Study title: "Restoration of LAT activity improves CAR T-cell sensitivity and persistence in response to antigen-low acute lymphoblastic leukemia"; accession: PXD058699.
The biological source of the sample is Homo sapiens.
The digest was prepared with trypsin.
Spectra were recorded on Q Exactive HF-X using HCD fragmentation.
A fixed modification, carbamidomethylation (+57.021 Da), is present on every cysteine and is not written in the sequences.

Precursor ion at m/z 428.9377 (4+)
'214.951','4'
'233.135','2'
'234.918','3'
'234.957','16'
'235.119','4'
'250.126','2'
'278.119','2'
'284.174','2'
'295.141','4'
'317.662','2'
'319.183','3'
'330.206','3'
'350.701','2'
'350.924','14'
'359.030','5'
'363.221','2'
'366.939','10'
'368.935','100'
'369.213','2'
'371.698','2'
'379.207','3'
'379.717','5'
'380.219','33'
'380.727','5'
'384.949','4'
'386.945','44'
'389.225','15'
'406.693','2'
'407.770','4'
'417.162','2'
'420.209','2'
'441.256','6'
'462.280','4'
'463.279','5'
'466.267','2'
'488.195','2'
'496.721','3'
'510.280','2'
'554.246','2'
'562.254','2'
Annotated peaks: 284.174 y2 +HK, 488.195 b7(2+), 317.662 b5-H3PO4(2+), 496.721 b8-H3PO4(2+)
Top candidate: RRHS[Phospho]DENDGGQPHK
Certainty: 90%
Could also be: none
Molecular formula: C64H102N27O27P
Intensity explained: 3%
Protein match: Nuclear cap-binding protein subunit 1 (NCBP1, Q09161)
Observed mass: 1711.722 Da
Order taken from the database: R1-N7, D8-P12, H13-K14